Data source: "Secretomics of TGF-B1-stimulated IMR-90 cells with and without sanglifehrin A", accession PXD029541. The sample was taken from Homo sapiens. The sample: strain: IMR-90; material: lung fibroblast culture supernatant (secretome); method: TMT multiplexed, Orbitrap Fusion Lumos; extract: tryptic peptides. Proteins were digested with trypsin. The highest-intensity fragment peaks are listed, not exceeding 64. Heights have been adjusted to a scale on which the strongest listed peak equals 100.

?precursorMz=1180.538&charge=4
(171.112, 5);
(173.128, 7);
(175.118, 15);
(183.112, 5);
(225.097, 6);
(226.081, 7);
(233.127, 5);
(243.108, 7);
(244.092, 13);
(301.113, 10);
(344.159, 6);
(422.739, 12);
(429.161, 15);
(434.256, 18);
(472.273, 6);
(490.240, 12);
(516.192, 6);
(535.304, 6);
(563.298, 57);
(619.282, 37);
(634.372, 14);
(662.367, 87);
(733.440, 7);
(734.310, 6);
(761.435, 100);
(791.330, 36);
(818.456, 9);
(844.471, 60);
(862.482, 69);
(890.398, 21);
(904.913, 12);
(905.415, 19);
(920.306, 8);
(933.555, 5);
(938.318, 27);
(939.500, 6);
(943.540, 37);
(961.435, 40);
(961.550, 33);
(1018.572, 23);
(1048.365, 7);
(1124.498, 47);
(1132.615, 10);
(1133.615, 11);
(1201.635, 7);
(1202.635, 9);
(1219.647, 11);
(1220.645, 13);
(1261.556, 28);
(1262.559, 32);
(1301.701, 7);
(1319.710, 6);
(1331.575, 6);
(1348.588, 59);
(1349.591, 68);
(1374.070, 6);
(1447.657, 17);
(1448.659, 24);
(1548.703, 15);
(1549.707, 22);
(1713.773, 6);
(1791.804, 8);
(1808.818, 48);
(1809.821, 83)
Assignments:
  171.112 internal GL
  175.118 y1
  225.097 internal SH
  226.081 internal NE-H2O
  243.108 internal NQ
  244.092 internal NE
  301.113 internal NEG
  429.161 internal PTDD
  434.256 b1
  490.240 y3
  516.192 internal PTDDS
  535.304 a2
  563.298 b2
  619.282 y4
  634.372 a3
  662.367 b3
  733.440 a4
  734.310 y5
  761.435 b4
  791.330 y6
  844.471 b5-H2O
  862.482 b5
  890.398 y7
  904.913 y15++
  905.415 y15++ isotope
  933.555 a6
  943.540 b6-H2O
  961.435 y8
  961.550 b6
  1018.572 b7
  1124.498 y9
  1132.615 b8
  1133.615 b8 isotope
  1201.635 b9-H2O
  1202.635 b9-H2O isotope
  1219.647 b9
  1220.645 b9 isotope
  1261.556 y10
  1262.559 y10 isotope
  1348.588 y11
  1349.591 y11 isotope
  1447.657 y12
  1448.659 y12 isotope
  1548.703 y13
  1549.707 y13 isotope
  1791.804 y15-NH3
  1808.818 y15
  1809.821 y15 isotope
Interpretation: (+304.21)-EEVVTVGNSVNEGLNQPTDDSC(+57.02)FDPYTVSHYAVGDEWER
Confidence: very strong
Could also be: n/a
Explained intensity: 91%
Measured neutral mass: 4718.123 Da
Order taken from the database: V10-D24, P25-Y26, W37-E38